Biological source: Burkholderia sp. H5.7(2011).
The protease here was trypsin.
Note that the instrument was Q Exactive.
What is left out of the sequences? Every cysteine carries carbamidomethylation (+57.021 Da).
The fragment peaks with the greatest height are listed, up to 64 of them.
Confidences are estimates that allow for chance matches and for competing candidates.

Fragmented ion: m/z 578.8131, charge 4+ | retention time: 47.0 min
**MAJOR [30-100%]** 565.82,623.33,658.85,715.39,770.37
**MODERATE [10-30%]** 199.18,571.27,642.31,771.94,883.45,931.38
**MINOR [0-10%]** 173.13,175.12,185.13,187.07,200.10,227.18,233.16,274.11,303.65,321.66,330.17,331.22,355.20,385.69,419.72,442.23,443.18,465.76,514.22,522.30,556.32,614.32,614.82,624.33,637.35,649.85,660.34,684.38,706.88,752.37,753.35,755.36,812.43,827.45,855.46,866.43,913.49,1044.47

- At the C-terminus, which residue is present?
  Arginine, symbol R.

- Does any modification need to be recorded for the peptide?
  The answer is no.

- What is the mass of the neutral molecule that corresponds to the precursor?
  Multiplying (m/z − 1.00728) by 4 gives a neutral mass of 2311.223 Da.

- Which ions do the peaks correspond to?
  y11²⁺ at 658.85 | y12²⁺ at 715.39 | b7 at 770.37 | y10²⁺ at 623.33 | y9²⁺ at 565.82 | b8 at 883.45 | y13²⁺ at 771.94 | internal-LI-CO at 199.18 | b6 at 642.31 | b5 at 571.27 | y1 at 175.12 | y2 at 331.22 | y7-NH3 at 913.49 | b8-NH3 at 866.43 | y7²⁺ at 465.76 | internal-LI at 227.18 | y11-H2O²⁺ at 649.85 | b7²⁺ at 385.69 | y8²⁺ at 522.30 | b7-NH3 at 753.35 | y10-NH3²⁺ at 614.82 | y5-NH3 at 684.38 | internal-IA at 185.13 | y6-NH3 at 812.43 | a8 at 855.46 | y12-NH3²⁺ at 706.88 | b8²⁺ at 442.23 | b6²⁺ at 321.66 | y14-NH3²⁺ at 827.45 | internal-AQ at 200.10 | internal-PETDA at 514.22 | internal-PETD at 443.18 | internal-ADS at 274.11 | internal-DA at 187.07 | y4-NH3 at 556.32 | y10-H2O²⁺ at 614.32 | b3 at 355.20

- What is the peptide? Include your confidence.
  KPETDAQLIADSITQQLERR 99%